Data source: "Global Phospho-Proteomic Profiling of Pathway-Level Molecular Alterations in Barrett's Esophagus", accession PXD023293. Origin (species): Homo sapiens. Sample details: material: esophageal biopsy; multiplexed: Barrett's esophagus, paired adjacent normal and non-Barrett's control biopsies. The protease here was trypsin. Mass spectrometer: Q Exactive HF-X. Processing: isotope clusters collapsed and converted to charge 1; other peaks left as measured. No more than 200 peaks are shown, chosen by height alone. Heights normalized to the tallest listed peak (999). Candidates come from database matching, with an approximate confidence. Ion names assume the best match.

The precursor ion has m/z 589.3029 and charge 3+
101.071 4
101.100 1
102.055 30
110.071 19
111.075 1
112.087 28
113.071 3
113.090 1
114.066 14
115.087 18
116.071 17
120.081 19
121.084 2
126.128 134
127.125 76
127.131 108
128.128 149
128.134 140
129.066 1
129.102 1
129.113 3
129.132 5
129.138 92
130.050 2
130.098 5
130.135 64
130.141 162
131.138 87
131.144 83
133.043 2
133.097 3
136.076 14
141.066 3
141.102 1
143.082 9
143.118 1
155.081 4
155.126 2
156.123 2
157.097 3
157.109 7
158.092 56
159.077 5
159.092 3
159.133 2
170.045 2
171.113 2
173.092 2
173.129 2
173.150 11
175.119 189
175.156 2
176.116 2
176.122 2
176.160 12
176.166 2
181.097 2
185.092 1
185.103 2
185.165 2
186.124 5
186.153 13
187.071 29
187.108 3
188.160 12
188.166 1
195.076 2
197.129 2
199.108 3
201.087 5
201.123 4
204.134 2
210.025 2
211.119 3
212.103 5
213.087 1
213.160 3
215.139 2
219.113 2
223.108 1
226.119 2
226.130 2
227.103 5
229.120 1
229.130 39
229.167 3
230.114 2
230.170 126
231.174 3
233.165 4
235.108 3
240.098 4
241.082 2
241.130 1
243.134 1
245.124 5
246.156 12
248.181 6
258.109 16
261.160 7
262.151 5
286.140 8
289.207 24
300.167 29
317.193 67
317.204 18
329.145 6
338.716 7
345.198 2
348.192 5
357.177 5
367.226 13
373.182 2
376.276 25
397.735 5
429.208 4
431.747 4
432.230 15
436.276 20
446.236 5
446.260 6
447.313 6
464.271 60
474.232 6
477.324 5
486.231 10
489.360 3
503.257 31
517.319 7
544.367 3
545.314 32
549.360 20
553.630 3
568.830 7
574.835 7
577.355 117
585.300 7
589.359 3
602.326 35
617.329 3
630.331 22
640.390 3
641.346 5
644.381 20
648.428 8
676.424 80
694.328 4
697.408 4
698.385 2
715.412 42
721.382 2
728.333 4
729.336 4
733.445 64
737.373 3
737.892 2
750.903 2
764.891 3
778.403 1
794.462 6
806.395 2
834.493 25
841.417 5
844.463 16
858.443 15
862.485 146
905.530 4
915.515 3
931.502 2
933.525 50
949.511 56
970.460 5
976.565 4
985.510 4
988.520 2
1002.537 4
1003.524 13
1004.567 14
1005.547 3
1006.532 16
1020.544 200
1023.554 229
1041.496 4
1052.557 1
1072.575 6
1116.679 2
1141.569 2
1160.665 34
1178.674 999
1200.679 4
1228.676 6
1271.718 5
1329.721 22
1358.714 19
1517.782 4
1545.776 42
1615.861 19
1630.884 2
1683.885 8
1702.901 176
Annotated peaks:
  175.12 y1
  262.15 y2
  694.33 y5
  345.20 b1
  432.23 b2
  545.31 b3
  644.38 b4
  715.41 b5
  844.46 b6
  1072.58 b8
  1228.68 b9
  157.11 y1-18
  158.09 y1-17
  245.12 y2-17
  474.23 y4-64
  630.33 y5-64
  858.44 y7-64
  697.41 b5-18
  317.20 a1
  517.32 a3
  1200.68 a9
  102.06 Imm-E
  112.09 Imm-R-17
  129.11 Imm-R
  230.17 cleaved tag
  126.13 reporter
  127.13 reporter
  127.13 reporter
  128.13 reporter
  128.13 reporter
  129.13 reporter
  129.14 reporter
  130.14 reporter
  130.14 reporter
  131.14 reporter
  131.14 reporter
  113.09 Imm-R-17 iso1
  176.12 y1 iso1
  231.17 cleaved tag iso1
Likeliest peptide: (+229.16)-DSIVAELDREM(+15.99)SR (90%)
Modifications: a TMT 6/10/11-plex tag on the N-terminus and oxidation on M11
Elemental formula: C69[13C]4H125N20[15N]O27S
Precursor error: -0.6 ppm
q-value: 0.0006
From protein: Coatomer subunit epsilon (COPE, O14579)
Residues: 98-110
Protein's organism: Homo sapiens
Order not fixed by the main ion series: L7-D8, E10-M11